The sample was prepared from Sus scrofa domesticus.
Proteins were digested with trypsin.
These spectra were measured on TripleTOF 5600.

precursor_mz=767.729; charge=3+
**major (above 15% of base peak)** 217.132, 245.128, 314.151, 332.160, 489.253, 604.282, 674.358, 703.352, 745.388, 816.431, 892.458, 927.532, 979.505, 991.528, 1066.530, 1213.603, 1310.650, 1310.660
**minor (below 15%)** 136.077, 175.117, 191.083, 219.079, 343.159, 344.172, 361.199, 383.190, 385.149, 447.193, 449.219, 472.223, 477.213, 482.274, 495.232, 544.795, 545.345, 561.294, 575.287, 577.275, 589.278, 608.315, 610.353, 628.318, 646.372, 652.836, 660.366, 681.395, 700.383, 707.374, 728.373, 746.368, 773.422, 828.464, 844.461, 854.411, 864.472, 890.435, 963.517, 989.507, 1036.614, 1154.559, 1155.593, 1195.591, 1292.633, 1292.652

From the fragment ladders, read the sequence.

The precursor, m/z 767.729 with charge state 3+, has neutral mass 2300.165 Da.

y ladder, read from the C-terminal end, beginning with water plus a proton (19.018):
y1 175.117: +156.099 = R
y2 361.199: +186.082 = W
y3 489.253: +128.054 = Q
y4 604.282: +115.029 = D
y5 703.352: +99.070 = V
y6 816.431: +113.079 = L/I
y7 979.505: +163.074 = Y
y8 1066.530: +87.025 = S
y9 1213.603: +147.073 = F
y10 1310.650: +97.047 = P
Last y ion to MH+: 990.52 = a gap of unknown composition

b ladder, starting at 1.007 for a proton, read from the N-terminus:
b2 219.079: +218.072 = a gap that fits A + M(+15.99), or M + S (order open)
b3 332.160: +113.081 = L/I
b4 447.193: +115.033 = D
b5 575.287: +128.094 = K
b6 674.358: +99.071 = V
b7 745.388: +71.030 = A
b8 892.458: +147.070 = F
b9 991.528: +99.070 = V

So far the sequence reads [gap 218.072]LDKVAFVPFSYLVDQWR, with masses in place of the unread parts. L is written for L/I.

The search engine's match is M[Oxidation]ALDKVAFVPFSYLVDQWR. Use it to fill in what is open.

218.072 Da is M[Oxidation]A, whose residues add up to 218.073.
Total: 2300.166 Da calculated, 2300.165 Da from the precursor.

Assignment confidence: 0.99
Interpreted peaks:
- 175.117: y_1
- 361.199: y_2
- 489.253: y_3
- 245.128: y_3(2+)
- 604.282: y_4
- 703.352: y_5
- 816.431: y_6
- 979.505: y_7
- 1066.530: y_8
- 1213.603: y_9
- 1310.650: y_10
- 219.079: b_2
- 332.160: b_3
- 447.193: b_4
- 575.287: b_5
- 674.358: b_6
- 745.388: b_7
- 892.458: b_8
- 991.528: b_9
- 544.795: b_10(2+)
- 344.172: y_2-17
- 472.223: y_3-17
- 1195.591: y_9-18
- 1292.633: y_10-18
- 314.151: b_3-18
- 383.190: b_4-64
- 610.353: b_6-64
- 681.395: b_7-64
- 728.373: b_7-17
- 828.464: b_8-64
- 927.532: b_9-64
- 652.836: b_12-18(2+)
- 191.083: a_2
- 343.159: internal VDQ
- 707.374: internal PFSYLV
- 136.077: immonium Y